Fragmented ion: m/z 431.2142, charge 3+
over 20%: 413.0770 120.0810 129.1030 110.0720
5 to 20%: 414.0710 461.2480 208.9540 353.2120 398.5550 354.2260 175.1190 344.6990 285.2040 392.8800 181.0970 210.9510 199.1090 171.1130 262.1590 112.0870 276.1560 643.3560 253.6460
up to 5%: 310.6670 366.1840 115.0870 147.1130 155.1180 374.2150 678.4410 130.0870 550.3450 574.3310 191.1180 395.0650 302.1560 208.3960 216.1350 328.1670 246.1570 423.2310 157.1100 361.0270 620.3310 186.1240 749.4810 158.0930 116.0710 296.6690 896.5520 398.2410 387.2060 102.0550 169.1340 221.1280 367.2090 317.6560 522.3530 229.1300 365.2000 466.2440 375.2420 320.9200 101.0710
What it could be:
- KREHS(+79.97)LSQAR - 99%
Mods: phosphorylation on S5 | Calculated mass: 1290.6194 Da | Precursor mass error: +1.1 ppm | Bonds covered: 7 of 9 | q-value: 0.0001 | Source protein: non-specific serine/threonine protein kinase (stk-38, Q7SBC1) | Position in protein: 348-357 | Taxon: Neurospora crassa | Measured neutral mass: 1290.621 Da
Interpreted peaks: 110.0720 = imm. H | 461.2480 = y4 | 398.5550 = prec-H3PO4(3+) | 175.1190 = y1 | 285.2040 = b2 | 112.0870 = imm. R-NH3 | 276.1560 = b4(2+) | 643.3560 = y6-H3PO4 | 310.6670 = b5-H3PO4(2+) | 374.2150 = y3 | 574.3310 = y5 | 246.1570 = y2 | 157.1100 = y1-H2O | 620.3310 = b5-H3PO4 | 158.0930 = y1-NH3 | 102.0550 = imm. E | 367.2090 = b6-H3PO4(2+) | 229.1300 = y2-NH3 | 101.0710 = imm. Q

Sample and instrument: Species sampled: Neurospora crassa. Sample conditions: strain: FGSC 2489; genotype: wild type; medium: Vogel's salts, pre-grown on 2% sucrose; treatment: D-galacturonic acid + L-rhamnose; dose: 1 mM each; time: 2 minute; extract: IMAC phosphopeptide enrichment. The protease used was trypsin. The measurements were made on Q Exactive.